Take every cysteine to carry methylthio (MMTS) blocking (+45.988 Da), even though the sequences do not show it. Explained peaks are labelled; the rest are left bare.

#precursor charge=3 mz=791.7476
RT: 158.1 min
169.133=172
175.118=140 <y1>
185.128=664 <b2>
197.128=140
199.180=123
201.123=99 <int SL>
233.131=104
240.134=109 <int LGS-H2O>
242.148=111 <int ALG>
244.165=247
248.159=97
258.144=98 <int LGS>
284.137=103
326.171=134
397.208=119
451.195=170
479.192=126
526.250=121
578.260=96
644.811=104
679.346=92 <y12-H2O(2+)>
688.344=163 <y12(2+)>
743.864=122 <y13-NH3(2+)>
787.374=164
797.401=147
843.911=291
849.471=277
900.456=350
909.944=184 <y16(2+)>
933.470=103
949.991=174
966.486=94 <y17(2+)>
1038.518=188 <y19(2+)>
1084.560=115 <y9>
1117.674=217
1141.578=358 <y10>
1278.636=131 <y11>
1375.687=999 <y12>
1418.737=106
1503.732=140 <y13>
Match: IALGSLTDVQPHGSAFSWAFLR 90%
Mass error: -2.8 ppm
Bonds covered: 10 of 21
Species: Saccharomyces cerevisiae

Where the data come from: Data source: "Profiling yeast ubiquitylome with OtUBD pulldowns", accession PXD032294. Species sampled: Saccharomyces cerevisiae. Recorded for this sample: material: whole cell lysate, affinity pulldown eluate; medium: YPD; time: mid-exponential phase. Proteolysis was carried out with trypsin. The spectra were recorded on Q Exactive.